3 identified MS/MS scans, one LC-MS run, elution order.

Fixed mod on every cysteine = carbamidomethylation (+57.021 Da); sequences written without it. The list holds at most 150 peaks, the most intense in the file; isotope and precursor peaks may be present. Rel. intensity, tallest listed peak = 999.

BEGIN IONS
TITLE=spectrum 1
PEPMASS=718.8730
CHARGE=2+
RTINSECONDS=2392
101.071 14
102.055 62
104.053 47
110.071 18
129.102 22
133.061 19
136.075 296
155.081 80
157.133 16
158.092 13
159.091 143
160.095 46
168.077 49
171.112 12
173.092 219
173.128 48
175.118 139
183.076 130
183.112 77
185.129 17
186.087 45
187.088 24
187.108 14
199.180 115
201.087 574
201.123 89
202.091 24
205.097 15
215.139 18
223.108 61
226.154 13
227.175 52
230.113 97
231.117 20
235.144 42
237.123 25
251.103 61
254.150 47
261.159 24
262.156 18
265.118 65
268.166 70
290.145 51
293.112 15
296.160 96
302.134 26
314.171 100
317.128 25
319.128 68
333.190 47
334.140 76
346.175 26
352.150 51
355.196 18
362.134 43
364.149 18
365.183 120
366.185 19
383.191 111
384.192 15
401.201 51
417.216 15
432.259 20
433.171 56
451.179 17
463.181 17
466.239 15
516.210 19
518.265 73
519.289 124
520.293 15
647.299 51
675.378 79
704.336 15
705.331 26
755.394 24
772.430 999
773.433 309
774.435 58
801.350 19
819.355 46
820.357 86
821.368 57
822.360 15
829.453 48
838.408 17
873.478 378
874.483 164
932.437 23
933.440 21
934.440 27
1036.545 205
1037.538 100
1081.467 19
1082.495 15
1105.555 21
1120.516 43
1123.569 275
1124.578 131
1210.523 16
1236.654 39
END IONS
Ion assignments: [(102.06, "a1"), (136.08, "Imm-Y"), (155.08, "internal-PG"), (157.13, "internal-AL-CO"), (158.09, "y1-NH3"), (173.09, "a2"), (173.13, "internal-LS-CO"), (175.12, "y1"), (183.08, "b2-H2O"), (183.11, "internal-LS-H2O"), (185.13, "internal-AL"), (187.11, "internal-VS"), (201.09, "b2"), (201.12, "internal-LS"), (202.09, "b2 iso1"), (223.11, "internal-SY-CO"), (237.12, "internal-YT-CO"), (251.10, "internal-SY"), (254.15, "internal-PGV"), (265.12, "internal-YT"), (296.16, "b3-H2O"), (314.17, "b3"), (333.19, "y3"), (334.14, "internal-SYT-H2O"), (352.15, "internal-SYT"), (355.20, "internal-TPGV"), (383.19, "b4-H2O"), (384.19, "b4-H2O iso1"), (401.20, "b4"), (432.26, "y4"), (519.29, "y5"), (520.29, "y5 iso1"), (647.30, "b6-H2O"), (675.38, "y7"), (755.39, "y8-NH3"), (772.43, "y8"), (773.43, "y8 iso1"), (774.44, "y8 iso2"), (873.48, "y9"), (874.48, "y9 iso1"), (1036.55, "y10"), (1105.56, "y11-H2O"), (1123.57, "y11"), (1124.58, "y11 iso1"), (1236.65, "y12")]
First choice: EALSYTPGVSVGTR
Posterior probability: 99%
Other candidates: n/a
PTMs: none; Elemental formula: C62H101N17O22; Explained intensity: 72%; Organism: Escherichia coli

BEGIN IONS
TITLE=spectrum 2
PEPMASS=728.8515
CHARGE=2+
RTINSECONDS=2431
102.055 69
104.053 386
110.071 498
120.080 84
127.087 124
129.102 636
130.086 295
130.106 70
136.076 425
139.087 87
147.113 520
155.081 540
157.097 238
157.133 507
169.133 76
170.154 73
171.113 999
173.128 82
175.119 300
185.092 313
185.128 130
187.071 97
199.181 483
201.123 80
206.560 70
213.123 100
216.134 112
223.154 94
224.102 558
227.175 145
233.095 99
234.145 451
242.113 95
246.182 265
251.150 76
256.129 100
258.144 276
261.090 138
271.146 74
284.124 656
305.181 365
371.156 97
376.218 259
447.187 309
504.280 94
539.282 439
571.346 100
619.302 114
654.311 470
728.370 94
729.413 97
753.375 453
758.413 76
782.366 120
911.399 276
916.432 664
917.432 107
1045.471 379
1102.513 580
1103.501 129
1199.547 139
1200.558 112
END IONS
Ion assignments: [(102.06, "Imm-E"), (127.09, "internal-PG-CO"), (129.10, "y1-H2O"), (130.09, "y1-NH3"), (130.11, "y1-H2O iso1"), (136.08, "Imm-Y"), (147.11, "y1"), (155.08, "internal-PG"), (157.10, "internal-SP-CO"), (171.11, "b2"), (185.09, "internal-SP"), (187.07, "internal-GE"), (216.13, "y2-H2O"), (224.10, "internal-GSP-H2O"), (234.15, "y2"), (242.11, "internal-GSP"), (258.14, "b3"), (284.12, "internal-PGE"), (305.18, "y3"), (371.16, "internal-SPGE"), (376.22, "y4"), (447.19, "internal-PGEY"), (539.28, "y5"), (654.31, "y6"), (753.38, "y7"), (916.43, "y8"), (917.43, "y8 iso1"), (1045.47, "y9"), (1102.51, "y10"), (1199.55, "y11"), (1200.56, "y11 iso1")]
First choice: LGSPGEYVDYAASK
Posterior probability: 99%
Other candidates: n/a
PTMs: none; Elemental formula: C65H97N15O23; Explained intensity: 68%; Organism: Escherichia coli

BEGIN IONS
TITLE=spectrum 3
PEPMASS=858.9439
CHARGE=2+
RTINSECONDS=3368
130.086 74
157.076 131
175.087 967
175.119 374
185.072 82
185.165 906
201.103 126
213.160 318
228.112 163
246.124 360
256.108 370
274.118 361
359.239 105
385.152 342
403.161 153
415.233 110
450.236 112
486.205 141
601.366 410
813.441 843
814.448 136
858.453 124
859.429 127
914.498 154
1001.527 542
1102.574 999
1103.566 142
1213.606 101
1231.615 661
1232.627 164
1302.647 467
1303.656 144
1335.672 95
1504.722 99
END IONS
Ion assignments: [(175.12, "y1"), (415.23, "b4"), (1001.53, "y9"), (1102.57, "y10"), (1213.61, "y11-H2O"), (1231.62, "y11"), (1232.63, "y11 iso1"), (1302.65, "y12"), (1303.66, "y12 iso1")]
First choice: IGMLAETDIVEAVAER
Posterior probability: 90%
Other candidates: n/a
PTMs: none; Elemental formula: C73H125N19O26S; Explained intensity: 34%; Organism: Escherichia coli

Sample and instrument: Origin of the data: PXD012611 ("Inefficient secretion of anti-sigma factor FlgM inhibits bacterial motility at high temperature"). The origin of the sample is Escherichia coli. The sample: run type: fraction series; material: cells; pool: peptides of all growth temperatures (37°C and 42°C); extract: high pH reversed-phase peptide fraction. Digestion protease: trypsin. Tandem mass spectra were obtained on Q Exactive.